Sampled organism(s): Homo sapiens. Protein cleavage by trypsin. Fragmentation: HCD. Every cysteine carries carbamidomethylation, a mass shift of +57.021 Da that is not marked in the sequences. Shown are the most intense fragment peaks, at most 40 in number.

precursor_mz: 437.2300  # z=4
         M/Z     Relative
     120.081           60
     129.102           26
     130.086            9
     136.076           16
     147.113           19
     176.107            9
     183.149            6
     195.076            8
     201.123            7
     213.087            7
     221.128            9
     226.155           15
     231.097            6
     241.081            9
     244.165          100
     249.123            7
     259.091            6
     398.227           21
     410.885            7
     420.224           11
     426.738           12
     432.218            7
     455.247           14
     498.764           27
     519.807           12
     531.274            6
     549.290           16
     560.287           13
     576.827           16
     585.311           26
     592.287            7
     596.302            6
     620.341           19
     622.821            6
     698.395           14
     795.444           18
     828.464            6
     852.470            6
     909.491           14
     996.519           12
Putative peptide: EEFTSGGPLGQKRDPK
Estimated confidence: fairly high
Molecular formula: C75H120N22O26
Monoisotopic mass: 1744.8744 Da
Precursor error: +9.4 ppm
Species: Homo sapiens
Precursor neutral mass: 1744.891 Da
Residues whose order the peaks leave open: F3-T4, P8-L9, G10-D14
Annotation: 244.17 [y2]; 120.08 [imm. F]; 129.10 [y1-18]; 147.11 [y1]; 620.34 [y12^2]; 576.83 [y11^2]; 226.16 [y2-18]; 519.81 [y9^2]; 130.09 [y1-17]; 241.08 [b2-18]; 221.13 [internal FT-28]; 249.12 [internal FT]; 213.09 [internal DP]; 259.09 [b2]; 231.10 [a2]; 828.46 [y7]